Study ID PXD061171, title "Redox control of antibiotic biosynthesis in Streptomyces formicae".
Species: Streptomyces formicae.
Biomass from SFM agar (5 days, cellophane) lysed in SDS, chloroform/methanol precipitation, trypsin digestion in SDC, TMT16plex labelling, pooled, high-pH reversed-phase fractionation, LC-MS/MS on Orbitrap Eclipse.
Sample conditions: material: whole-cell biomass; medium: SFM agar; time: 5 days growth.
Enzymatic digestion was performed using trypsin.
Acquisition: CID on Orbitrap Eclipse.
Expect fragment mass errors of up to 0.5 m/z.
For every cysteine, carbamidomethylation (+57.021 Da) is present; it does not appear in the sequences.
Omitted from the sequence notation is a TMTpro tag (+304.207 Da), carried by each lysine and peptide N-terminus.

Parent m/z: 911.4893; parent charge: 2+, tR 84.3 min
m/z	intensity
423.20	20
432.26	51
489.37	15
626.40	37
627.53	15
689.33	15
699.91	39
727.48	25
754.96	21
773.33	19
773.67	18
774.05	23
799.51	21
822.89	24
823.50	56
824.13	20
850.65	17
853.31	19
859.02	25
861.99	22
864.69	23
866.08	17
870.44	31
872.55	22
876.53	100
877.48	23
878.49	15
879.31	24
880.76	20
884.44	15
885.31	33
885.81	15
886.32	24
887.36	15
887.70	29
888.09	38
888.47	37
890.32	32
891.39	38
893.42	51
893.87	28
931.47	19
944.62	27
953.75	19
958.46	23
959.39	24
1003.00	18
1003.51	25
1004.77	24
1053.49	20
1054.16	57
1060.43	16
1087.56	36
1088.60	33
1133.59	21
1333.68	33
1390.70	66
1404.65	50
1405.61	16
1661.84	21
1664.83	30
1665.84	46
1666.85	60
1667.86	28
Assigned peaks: 432.26 is y4, 689.33 is y7, 931.47 is y9, 1060.43 is y10, 1333.68 is y12, 1404.65 is y13, 489.37 is b2, 891.39 is b5, 1133.59 is b7, 1390.70 is b10, 1405.61 is y13 isotope
Top candidate: LACLELEAADSGIR (0.85) or anything else (0.15)
Modified residues: only the fixed ones; Chemical formula: C71[13C]7H133N19[15N]2O26S; Monoisotopic mass: 1820.9627 Da; Mass error: +0.7 ppm; Bond coverage: 6 of 13; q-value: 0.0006; Peptide ends: one end was not made by the enzyme; Order not shown by the fragments: C3-L4, L6-E7, A8-D10, S11-R14